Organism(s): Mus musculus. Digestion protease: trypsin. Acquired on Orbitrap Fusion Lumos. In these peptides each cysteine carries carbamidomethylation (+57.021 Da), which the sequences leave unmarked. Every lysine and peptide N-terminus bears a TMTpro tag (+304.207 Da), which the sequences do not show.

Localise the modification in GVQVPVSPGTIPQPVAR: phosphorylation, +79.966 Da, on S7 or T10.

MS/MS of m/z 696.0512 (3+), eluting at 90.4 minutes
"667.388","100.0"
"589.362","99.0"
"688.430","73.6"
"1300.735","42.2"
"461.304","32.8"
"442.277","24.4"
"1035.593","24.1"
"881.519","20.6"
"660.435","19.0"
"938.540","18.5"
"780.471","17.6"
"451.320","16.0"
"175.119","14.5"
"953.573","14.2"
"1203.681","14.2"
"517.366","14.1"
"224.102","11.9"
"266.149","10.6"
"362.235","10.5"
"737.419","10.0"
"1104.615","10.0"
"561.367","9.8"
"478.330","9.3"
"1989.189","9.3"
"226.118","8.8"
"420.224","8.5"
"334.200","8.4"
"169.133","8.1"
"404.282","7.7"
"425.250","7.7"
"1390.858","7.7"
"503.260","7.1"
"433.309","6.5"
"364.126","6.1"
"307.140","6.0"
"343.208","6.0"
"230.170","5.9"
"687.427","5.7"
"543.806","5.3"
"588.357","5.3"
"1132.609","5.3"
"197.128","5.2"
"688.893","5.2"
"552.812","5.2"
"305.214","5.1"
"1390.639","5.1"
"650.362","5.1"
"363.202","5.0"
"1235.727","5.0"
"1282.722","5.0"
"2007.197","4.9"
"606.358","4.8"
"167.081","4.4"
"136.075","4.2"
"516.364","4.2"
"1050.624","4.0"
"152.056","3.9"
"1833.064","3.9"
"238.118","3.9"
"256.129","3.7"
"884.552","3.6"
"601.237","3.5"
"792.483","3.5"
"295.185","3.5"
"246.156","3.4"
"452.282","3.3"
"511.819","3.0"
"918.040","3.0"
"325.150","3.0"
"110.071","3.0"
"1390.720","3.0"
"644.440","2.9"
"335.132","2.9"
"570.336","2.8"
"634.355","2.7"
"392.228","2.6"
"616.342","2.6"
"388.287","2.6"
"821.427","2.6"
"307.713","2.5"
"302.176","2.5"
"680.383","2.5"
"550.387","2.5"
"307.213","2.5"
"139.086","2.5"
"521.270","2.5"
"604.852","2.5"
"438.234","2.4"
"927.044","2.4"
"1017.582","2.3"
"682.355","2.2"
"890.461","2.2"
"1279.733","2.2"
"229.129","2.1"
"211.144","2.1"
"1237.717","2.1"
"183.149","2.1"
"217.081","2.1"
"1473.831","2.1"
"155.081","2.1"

It is S7, and not T10, that fits y(8) at 881.519, y(9) at 938.540 and y(10) at 1035.593. The modification is on S7: GVQVPVS(+79.97)PGTIPQPVAR.

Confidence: 0.99
Assignments: 155.081 [int. PG], 169.133 [int. VP-CO], 175.119 [y(1)], 183.149 [int. IP-CO], 197.128 [int. VP], 211.144 [int. IP], 226.118 [int. PQ], 229.129 [y(2)-NH3], 238.118 [int. PGT-H2O], 246.156 [y(2)], 256.129 [int. PGT], 305.214 [intact tag], 334.200 [y(6)^2], 362.235 [b(1)], 364.126 [int. PVS(+79.97)], 425.250 [y(4)-NH3], 433.309 [a(2)], 442.277 [y(4)], 461.304 [b(2)], 552.812 [y(11)-H3PO4^2], 561.367 [a(3)], 570.336 [y(5)], 589.362 [b(3)], 650.362 [y(6)-NH3], 660.435 [a(4)], 667.388 [y(6)], 688.430 [b(4)], 780.471 [y(7)], 881.519 [y(8)], 884.552 [b(6)], 938.540 [y(9)], 953.573 [b(7)-H3PO4], 1017.582 [y(10)-H2O], 1035.593 [y(10)], 1050.624 [b(8)-H3PO4], 1104.615 [y(11)-H3PO4], 1203.681 [y(12)-H3PO4], 1300.735 [y(13)-H3PO4]